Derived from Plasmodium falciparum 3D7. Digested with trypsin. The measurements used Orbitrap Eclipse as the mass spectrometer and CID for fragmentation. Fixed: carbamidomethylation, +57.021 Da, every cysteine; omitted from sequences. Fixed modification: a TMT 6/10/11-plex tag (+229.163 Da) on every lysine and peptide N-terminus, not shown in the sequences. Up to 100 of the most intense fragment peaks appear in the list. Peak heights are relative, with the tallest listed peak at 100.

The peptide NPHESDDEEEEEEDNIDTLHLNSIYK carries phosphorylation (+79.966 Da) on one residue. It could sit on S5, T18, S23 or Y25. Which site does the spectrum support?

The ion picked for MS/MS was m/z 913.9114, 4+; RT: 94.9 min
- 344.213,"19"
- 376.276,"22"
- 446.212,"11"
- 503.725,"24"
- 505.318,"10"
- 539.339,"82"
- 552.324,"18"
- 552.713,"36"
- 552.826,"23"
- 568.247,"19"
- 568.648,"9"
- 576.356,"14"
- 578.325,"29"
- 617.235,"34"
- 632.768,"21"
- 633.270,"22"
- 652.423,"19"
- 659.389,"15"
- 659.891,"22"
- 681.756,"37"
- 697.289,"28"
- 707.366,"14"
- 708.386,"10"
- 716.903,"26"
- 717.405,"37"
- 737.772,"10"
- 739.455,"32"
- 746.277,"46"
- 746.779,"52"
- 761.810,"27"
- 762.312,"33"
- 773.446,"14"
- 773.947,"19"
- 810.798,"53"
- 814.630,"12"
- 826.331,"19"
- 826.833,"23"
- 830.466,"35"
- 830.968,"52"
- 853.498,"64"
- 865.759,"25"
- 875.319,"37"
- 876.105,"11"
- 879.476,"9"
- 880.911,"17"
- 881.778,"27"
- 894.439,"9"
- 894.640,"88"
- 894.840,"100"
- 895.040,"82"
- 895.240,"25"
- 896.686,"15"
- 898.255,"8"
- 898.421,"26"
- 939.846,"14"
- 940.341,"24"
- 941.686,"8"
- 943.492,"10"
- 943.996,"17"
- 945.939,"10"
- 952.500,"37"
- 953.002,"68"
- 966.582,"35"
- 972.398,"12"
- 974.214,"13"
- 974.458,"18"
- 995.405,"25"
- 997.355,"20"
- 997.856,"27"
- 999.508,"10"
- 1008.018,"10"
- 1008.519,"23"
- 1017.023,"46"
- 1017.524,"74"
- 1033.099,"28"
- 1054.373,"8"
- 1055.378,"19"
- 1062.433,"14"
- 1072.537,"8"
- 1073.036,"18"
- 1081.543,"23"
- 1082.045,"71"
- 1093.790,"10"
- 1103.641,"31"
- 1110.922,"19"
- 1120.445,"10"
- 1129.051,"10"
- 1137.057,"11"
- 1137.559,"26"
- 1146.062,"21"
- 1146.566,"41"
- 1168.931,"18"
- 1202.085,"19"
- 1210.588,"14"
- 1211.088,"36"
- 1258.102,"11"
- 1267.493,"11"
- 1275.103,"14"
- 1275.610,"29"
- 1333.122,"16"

S5 accounts for b10^2+ at 746.277, b11^2+ at 810.798 and y15^2+ at 1017.023, which T18 cannot do. The modification must be on S5, not on S23, to fit b11^2+ at 810.798, y5 at 853.498 and y15^2+ at 1017.023. S5, not Y25, is consistent with y2 at 539.339, b11^2+ at 810.798 and y5 at 853.498. Answer: S5 (NPHES(ph)DDEEEEEEDNIDTLHLNSIYK).

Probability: 99%
Labelled peaks:
y1: 376.276
y2: 539.339
y3: 652.423
y4: 739.455
y5: 853.498
y6: 966.582
y7: 1103.641
y7^2+: 552.324
y9^2+: 659.389
y10^2+: 716.903
y11^2+: 773.446
y12^2+: 830.466
y14^2+: 952.500
y15^2+: 1017.023
y16^2+: 1081.543
y17^2+: 1146.062
y18^2+: 1210.588
y19^2+: 1275.103
b1: 344.213
b3: 578.325
b4: 707.366
b7^2+: 552.713
b8^2+: 617.235
b9^2+: 681.756
b10^2+: 746.277
b11^2+: 810.798
b12^2+: 875.319
b13^2+: 939.846
b14^2+: 997.355
b15^2+: 1054.373
b16^2+: 1110.922
y10-NH3^2+: 708.386
y14-H2O^2+: 943.492
y14-NH3^2+: 943.996
y15-H2O^2+: 1008.018
y15-NH3^2+: 1008.519
y16-H2O^2+: 1072.537
y16-NH3^2+: 1073.036
y17-H2O^2+: 1137.057
y17-NH3^2+: 1137.559
b6-H3PO4^2+: 446.212
b7-H3PO4^2+: 503.725
b8-H3PO4^2+: 568.247
b9-H3PO4^2+: 632.768
b10-H3PO4^2+: 697.289
b11-H3PO4^2+: 761.810
b12-H3PO4^2+: 826.331
y7^2+ isotope: 552.826
b9-H3PO4^2+ isotope: 633.270
y9^2+ isotope: 659.891
y10^2+ isotope: 717.405
b10^2+ isotope: 746.779
b11-H3PO4^2+ isotope: 762.312
y11^2+ isotope: 773.947
b12-H3PO4^2+ isotope: 826.833
y12^2+ isotope: 830.968
b13^2+ isotope: 940.341
y14^2+ isotope: 953.002
b14^2+ isotope: 997.856
y15^2+ isotope: 1017.524
y17^2+ isotope: 1146.566
y18^2+ isotope: 1211.088
y19^2+ isotope: 1275.610